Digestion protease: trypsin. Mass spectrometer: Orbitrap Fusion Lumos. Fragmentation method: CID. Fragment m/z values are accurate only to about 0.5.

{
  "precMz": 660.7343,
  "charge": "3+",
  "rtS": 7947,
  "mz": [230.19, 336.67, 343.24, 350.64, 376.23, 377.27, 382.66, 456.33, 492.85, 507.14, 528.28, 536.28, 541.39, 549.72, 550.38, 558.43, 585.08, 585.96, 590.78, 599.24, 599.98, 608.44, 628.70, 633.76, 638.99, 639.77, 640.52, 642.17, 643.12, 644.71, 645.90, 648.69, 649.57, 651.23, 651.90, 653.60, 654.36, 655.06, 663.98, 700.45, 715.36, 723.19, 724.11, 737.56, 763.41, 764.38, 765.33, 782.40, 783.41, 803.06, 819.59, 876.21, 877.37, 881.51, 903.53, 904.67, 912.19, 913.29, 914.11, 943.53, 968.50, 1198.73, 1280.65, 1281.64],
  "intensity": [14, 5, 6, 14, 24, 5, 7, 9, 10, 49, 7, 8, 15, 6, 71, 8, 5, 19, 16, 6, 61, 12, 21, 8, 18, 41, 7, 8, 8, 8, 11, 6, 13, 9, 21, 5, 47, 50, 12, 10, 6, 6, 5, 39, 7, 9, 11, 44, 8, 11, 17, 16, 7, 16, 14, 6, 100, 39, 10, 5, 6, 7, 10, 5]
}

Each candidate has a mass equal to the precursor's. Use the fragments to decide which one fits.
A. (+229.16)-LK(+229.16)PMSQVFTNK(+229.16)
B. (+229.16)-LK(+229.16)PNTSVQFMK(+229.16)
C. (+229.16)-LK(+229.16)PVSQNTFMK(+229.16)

B - (+229.16)-LK(+229.16)PNTSVQFMK(+229.16). The b and y ion matches total 8 for A, 19 for B and 12 for C.

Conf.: confident
Fragment matches: b1 = 343.24, b2^2 = 350.64, y1 = 376.23, y1 isotope = 377.27, b4^2 = 456.33, y2 or b5^2 = 507.14, b6-H2O^2 = 541.39, b6^2 = 550.38, b7-H2O^2 = 590.78, b7^2 = 599.98, y3 = 654.36, b8^2 = 663.98, b2 = 700.45, b9^2 = 737.56, y4-H2O = 764.38, y4-NH3 = 765.33, y4 = 782.40, y4 isotope = 783.41, b10^2 = 803.06, y10^2 = 819.59, y5 = 881.51, y6 = 968.50, b7 = 1198.73, y9 = 1280.65, y9 isotope = 1281.64